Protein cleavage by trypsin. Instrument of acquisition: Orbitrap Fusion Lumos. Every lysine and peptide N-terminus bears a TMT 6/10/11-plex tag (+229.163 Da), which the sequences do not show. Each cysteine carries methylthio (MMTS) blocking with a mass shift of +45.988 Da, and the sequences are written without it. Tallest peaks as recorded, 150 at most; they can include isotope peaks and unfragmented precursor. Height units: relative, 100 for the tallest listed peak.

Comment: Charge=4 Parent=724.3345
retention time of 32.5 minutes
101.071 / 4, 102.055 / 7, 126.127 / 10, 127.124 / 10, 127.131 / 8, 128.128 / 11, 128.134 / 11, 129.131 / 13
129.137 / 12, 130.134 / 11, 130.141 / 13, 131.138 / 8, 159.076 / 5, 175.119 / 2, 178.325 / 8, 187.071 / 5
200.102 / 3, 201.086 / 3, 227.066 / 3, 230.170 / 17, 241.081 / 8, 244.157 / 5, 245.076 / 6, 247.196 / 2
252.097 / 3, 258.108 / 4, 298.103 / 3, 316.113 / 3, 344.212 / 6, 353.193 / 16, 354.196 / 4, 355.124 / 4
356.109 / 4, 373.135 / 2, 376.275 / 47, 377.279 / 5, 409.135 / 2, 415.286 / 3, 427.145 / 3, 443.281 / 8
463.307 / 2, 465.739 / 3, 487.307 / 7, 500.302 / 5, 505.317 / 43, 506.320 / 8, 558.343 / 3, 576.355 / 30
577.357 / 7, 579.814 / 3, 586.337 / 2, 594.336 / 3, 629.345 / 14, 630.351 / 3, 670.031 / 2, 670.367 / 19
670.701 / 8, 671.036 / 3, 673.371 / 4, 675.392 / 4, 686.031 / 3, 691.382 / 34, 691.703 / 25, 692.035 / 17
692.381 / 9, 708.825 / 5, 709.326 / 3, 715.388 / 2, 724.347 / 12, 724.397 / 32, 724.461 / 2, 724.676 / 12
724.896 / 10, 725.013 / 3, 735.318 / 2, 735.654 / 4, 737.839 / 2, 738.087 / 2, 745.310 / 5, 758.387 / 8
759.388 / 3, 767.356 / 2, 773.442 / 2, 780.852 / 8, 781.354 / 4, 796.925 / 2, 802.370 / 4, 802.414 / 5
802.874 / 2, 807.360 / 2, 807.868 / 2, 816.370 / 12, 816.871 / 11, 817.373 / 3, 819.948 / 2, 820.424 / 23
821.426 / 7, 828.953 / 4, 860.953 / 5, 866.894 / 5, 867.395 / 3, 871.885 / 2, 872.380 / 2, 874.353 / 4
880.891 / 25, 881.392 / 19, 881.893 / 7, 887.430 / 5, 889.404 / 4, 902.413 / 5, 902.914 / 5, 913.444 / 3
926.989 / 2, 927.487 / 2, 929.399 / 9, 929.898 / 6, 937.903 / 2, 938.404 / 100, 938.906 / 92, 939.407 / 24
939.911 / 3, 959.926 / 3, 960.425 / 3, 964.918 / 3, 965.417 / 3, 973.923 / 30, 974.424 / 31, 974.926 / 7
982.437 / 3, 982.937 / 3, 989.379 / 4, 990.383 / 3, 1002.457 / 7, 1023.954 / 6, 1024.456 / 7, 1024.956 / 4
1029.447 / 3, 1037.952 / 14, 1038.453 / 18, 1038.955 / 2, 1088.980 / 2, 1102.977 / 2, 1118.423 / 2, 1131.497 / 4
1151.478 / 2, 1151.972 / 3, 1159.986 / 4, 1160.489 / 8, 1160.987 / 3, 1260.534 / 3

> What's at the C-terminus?
Residue: lysine (K).

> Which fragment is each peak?
y1 376.275
y2 505.317
y3 576.355
y4 691.382
y5 820.424
b1 344.212
b2 443.281
b3 500.302
b4 629.345
b5 758.387
b6 887.430
b7 1002.457
b8 1131.497
b9 1260.534
b10²⁺ 708.825
b12²⁺ 780.852
b13²⁺ 816.370
b14²⁺ 880.891
b15²⁺ 938.404
b16²⁺ 973.923
b17²⁺ 1037.952
b19²⁺ 1159.986
y2-H2O 487.307
y2-H2O²⁺ 244.157
y3-H2O 558.343
y4-H2O 673.371
y5-H2O 802.414
y6-H2O²⁺ 465.739
b13-H2O²⁺ 807.360
b14-H2O²⁺ 871.885
b15-H2O²⁺ 929.399
b16-H2O²⁺ 964.918
b17-NH3²⁺ 1029.447
b19-NH3²⁺ 1151.478
a2 415.286
internal SA 159.076
internal GE 187.071
internal AQ 200.102
internal AE 201.086
internal ED-H2O 227.066
internal ED 245.076
internal QE 258.108
internal GEE-H2O 298.103
internal GEE 316.113
internal QED-H2O 355.124
internal QED 373.135
imm(Q) 101.071
imm(E) 102.055
intact tag 230.170
reporter ion 126.127
reporter ion 127.124
reporter ion 127.131
reporter ion 128.128
reporter ion 128.134
reporter ion 129.131
reporter ion 129.137
reporter ion 130.134
reporter ion 130.141
reporter ion 131.138
y1 13C 377.279
y2 13C 506.320
y3 13C 577.357
b4 13C 630.351
y4 13C 692.381
b10²⁺ 13C 709.326
b5 13C 759.388
b12²⁺ 13C 781.354
b13-H2O²⁺ 13C 807.868
b13²⁺ 13C 816.871
b13²⁺ 13C2 817.373
y5 13C 821.426
b14-H2O²⁺ 13C 872.380
b14²⁺ 13C 881.392
b14²⁺ 13C2 881.893
b15-H2O²⁺ 13C 929.898
b15²⁺ 13C 938.906
b15²⁺ 13C2 939.407
b15²⁺ 13C3 939.911
b16-H2O²⁺ 13C 965.417
b16²⁺ 13C 974.424
b16²⁺ 13C2 974.926
b17²⁺ 13C 1038.453
b17²⁺ 13C2 1038.955
b19-NH3²⁺ 13C 1151.972
b19²⁺ 13C 1160.489
b19²⁺ 13C2 1160.987

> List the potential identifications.
  NVGEEEDEERGSAEDAQEDAEK (confidence 99%)

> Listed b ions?
b1, b2, b3, b4, b5, b6, b7, b8, b9, b10, b12, b13, b14, b15, b16, b17 and b19.

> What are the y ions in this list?
y1, y2, y3, y4 and y5.

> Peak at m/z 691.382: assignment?
m/z 691.382 represents y4, namely the last 4 residues (DAEK), charge 1+.

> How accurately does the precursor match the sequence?
The m/z should be 724.3348 in theory, so the error is -0.5 ppm.